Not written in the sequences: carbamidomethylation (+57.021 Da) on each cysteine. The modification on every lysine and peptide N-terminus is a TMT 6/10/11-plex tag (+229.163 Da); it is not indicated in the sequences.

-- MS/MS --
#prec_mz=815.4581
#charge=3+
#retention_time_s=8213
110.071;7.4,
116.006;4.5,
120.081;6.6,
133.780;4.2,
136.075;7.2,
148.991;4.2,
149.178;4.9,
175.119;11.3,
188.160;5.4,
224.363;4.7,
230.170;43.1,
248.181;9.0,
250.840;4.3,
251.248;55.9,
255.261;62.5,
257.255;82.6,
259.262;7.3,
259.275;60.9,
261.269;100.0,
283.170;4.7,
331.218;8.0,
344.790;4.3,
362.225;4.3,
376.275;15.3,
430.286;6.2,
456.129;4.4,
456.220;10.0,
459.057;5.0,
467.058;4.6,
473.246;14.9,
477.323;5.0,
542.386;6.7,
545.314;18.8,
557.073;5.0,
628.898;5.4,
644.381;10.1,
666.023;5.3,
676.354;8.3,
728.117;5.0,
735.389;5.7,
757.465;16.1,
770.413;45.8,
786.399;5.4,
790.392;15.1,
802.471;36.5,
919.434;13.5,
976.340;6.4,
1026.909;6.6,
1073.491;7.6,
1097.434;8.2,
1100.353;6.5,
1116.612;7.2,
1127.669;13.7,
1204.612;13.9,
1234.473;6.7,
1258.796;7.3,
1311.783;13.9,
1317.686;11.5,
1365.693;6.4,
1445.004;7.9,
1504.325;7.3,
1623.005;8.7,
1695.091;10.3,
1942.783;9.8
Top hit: TVDMNETLALKPLSPSNR
Certainty: high
Alternative assignments: none
Modified residues: only the fixed ones
Elemental formula: C100[13C]8H184N26[15N]2O33S
Calculated monoisotopic mass: 2443.3510 Da
Explained intensity: 27%
Backbone bonds with an ion: 12 of 17
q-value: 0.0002
Neutral mass: 2443.352 Da
Ions assigned:
770.41	y_7
230.17	whole tag
545.31	b_3
790.39	b_5
473.25	y_4
1204.61	b_9
1311.78	y_10
1127.67	y_8
919.43	b_6
1317.69	b_10
175.12	y_1
456.22	y_4-NH3
676.35	b_4
331.22	b_1
542.39	internal ALK
430.29	b_2

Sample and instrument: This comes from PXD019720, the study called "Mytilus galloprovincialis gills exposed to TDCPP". Taxonomy: Mytilus galloprovincialis. Sample details: run type: fraction series; material: gills; mixed conditions: control, solvent control (acetone) and TDCPP 10 µg/L at 7 and 28 days; extract: high pH reversed-phase peptide fraction; fraction: fraction 6. The digest was prepared with trypsin. These spectra were measured on LTQ Orbitrap Elite.